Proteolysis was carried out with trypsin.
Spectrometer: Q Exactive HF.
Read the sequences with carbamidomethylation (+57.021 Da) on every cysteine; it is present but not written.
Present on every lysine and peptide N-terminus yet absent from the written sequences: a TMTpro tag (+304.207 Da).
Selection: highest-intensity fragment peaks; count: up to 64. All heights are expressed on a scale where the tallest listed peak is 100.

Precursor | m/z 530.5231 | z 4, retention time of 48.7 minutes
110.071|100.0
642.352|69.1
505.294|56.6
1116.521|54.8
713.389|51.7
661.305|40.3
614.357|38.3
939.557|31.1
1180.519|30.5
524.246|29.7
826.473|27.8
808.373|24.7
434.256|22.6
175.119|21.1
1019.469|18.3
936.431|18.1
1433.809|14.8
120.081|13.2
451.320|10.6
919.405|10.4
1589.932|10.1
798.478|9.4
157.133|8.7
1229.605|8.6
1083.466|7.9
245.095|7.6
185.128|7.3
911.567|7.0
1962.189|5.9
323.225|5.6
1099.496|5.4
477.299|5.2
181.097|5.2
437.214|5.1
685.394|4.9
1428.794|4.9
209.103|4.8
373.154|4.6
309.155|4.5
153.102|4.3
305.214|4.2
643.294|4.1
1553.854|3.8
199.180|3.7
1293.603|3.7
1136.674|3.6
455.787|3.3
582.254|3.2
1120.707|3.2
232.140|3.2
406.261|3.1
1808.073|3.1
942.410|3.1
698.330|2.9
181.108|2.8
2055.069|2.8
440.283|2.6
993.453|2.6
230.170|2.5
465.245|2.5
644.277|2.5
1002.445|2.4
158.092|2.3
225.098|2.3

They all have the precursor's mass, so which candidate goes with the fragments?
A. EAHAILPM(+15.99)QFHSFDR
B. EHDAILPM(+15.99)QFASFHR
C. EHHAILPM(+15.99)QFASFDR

A, i.e. EAHAILPM(+15.99)QFHSFDR.

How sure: secure, 99%
Identified fragments: y(1)+ = 175.119, y(3)+ = 437.214, y(4)+ = 524.246, y(5)+ = 661.305, y(6)+ = 808.373, y(7)+ = 936.431, y(8)+ = 1083.466, y(9)+ = 1180.519, y(10)+ = 1293.603, b(1)+ = 434.256, b(2)+ = 505.294, b(3)+ = 642.352, b(4)+ = 713.389, b(5)+ = 826.473, b(6)+ = 939.557, y(1)-NH3+ = 158.092, y(5)-H2O+ = 643.294, y(5)-NH3+ = 644.277, y(7)-NH3+ = 919.405, y(8)-CH4SO+ = 1019.469, y(9)-CH4SO+ = 1116.521, y(9)-NH3++ = 582.254, y(10)-CH4SO+ = 1229.605, a(1)+ = 406.261, a(2)+ = 477.299, a(3)+ = 614.357, a(4)+ = 685.394, a(5)+ = 798.478, a(6)+ = 911.567, int(AI-CO) = 157.133, int(AH-CO) = 181.108, int(AI) = 185.128, int(AH) = 209.103, int(HS) = 225.098, int(PM(+15.99)) = 245.095, int(PM(+15.99)Q) = 373.154, immonium H = 110.071, immonium F = 120.081, whole tag = 305.214